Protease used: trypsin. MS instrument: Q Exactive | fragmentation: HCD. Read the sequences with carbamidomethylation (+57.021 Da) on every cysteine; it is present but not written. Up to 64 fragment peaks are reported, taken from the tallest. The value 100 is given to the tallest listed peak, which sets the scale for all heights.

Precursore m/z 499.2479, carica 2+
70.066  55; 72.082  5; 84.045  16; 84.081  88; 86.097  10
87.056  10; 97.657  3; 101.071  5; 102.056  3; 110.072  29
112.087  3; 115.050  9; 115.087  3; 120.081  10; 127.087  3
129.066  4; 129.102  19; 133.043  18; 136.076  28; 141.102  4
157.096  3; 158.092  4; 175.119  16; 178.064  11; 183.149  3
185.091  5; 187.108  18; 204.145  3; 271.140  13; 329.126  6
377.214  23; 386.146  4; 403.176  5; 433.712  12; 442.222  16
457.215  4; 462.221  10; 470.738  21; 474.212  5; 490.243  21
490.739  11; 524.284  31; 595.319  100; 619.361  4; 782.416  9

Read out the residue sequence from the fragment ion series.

Precursor m/z = 499.2479, charge = 2+, neutral mass = 996.481 Da.

In the y series, reading runs from the C-terminus and begins at water plus a proton (19.018):
y1 175.119: +156.101 = R
y3 377.214: +202.095 = a gap that fits A + M, or T + T (order open)
y4 524.284: +147.070 = F
y5 595.319: +71.035 = A
Spacing between the final y ion and MH+: 402.17 = a gap, not read here

The b series goes from the N-terminus, and its starting value is a proton (1.007):
b? 403.176: +402.169 = a gap, not read here
b? 474.212: +71.036 = A

Sequence with mass gaps: <402.169>AF<202.095>R.

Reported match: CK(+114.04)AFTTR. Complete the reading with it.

402.169: C(+57.02)K(+114.04), 402.169 by calculation
202.095: TT, 202.095 by calculation
Calculated mass 996.481 Da; observed 996.481 Da.

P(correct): 95%
Fragment assignments: y1 at 175.119, y3 at 377.214, y4 at 524.284, y5 at 595.319, b2 at 403.176, b3 at 474.212, y1-NH3 at 158.092, b2-NH3 at 386.146, a1 at 133.043, prec-H2O++ at 490.243, prec-NH3++ at 490.739, imm. R-NH3 at 112.087, imm. F at 120.081